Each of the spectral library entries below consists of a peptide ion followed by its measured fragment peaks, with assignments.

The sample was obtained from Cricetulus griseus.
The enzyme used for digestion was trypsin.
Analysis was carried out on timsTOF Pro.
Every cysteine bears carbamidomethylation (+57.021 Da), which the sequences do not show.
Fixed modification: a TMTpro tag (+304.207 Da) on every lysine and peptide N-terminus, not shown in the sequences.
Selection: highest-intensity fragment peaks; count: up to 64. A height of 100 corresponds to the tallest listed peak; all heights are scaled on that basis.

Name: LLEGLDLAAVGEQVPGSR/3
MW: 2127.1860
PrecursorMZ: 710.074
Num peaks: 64
115.08 7
120.08 35
141.07 11
143.12 39
150.09 4
155.08 18
158.09 15 y_1-NH3
170.04 5
171.11 7
173.11 8
175.13 10
183.11 7
187.07 14
194.10 6
202.12 6
203.11 6
228.13 5 internal AVG
231.16 10
253.24 81
255.25 87
259.26 86
263.27 82
265.28 91
313.20 27
317.15 36
337.11 6
399.20 7 y_4-NH3
401.23 9
405.15 7
407.18 7
416.22 31 y_4
418.30 22 b_1
451.32 13
459.33 5
473.78 6
485.23 5
528.27 4
531.38 22 b_2
535.32 5
546.35 5
548.37 19
605.40 10
606.39 16
643.35 8 y_6
660.42 31 b_3
663.38 20
717.44 59 b_4
734.42 41
772.39 18 y_7
812.40 5 y_8-NH3
829.41 98 y_8
830.52 9 b_5
847.50 8
928.48 39 y_9
945.56 100 b_6
949.54 5
976.54 6
999.52 25 y_10
1028.53 9
1058.65 6 b_7
1070.56 15 y_11
1129.68 4 b_8
1148.59 5
1417.84 5
Probability: 0.90